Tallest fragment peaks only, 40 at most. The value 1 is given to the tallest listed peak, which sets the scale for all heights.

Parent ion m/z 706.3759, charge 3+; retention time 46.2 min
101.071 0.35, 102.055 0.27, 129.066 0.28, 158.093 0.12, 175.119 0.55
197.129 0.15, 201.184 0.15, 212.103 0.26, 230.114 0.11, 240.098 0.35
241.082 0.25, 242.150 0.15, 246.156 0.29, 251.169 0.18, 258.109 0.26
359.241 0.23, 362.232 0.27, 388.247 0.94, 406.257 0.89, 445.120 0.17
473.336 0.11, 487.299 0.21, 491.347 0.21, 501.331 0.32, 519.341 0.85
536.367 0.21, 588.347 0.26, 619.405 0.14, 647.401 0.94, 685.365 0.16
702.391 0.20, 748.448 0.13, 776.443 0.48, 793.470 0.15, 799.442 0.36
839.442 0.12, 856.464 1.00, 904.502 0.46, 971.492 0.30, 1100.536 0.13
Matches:
* [+304.2054]-TLQEQLEN[+0.9840]GPNTQLAR (prob. 99%)
Modified residues: an iTRAQ 8-plex tag on the N-terminus and deamidation on N8 | Chemical formula: C82[13C]7H149N26[15N]O32 | Calculated monoisotopic mass: 2116.1067 Da | Precursor mass error: -0.4 ppm | Matched intensity: 78% | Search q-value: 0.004 | Neutral mass: 2116.106 Da | Residues whose order the peaks leave open: none
Annotated peaks:
| m/z | ion |
|---|---|
| 175.12 | y1 |
| 246.16 | y2 |
| 359.24 | y3 |
| 487.30 | y4 |
| 588.35 | y5 |
| 702.39 | y6 |
| 799.44 | y7 |
| 856.46 | y8 |
| 971.49 | y9 |
| 1100.54 | y10 |
| 406.26 | b1 |
| 519.34 | b2 |
| 647.40 | b3 |
| 776.44 | b4 |
| 904.50 | b5 |
| 158.09 | y1-NH3 |
| 685.37 | y6-NH3 |
| 839.44 | y8-NH3 |
| 501.33 | b2-H2O |
| 491.35 | a2 |
| 619.41 | a3 |
| 748.45 | a4 |
| 212.10 | internal PN |
| 230.11 | internal TQ |
| 240.10 | internal QE-H2O |
| 242.15 | internal LQ |
| 258.11 | internal QE |
| 101.07 | Imm-Q |
| 102.06 | Imm-E |

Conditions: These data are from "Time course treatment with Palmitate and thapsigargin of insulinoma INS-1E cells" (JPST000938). The sample derives from Rattus rattus. Conditions of this sample: material: INS-1E insulinoma cells; strain: INS-1E. Proteolysis: trypsin. Data were collected with HCD fragmentation on LTQ Orbitrap Velos.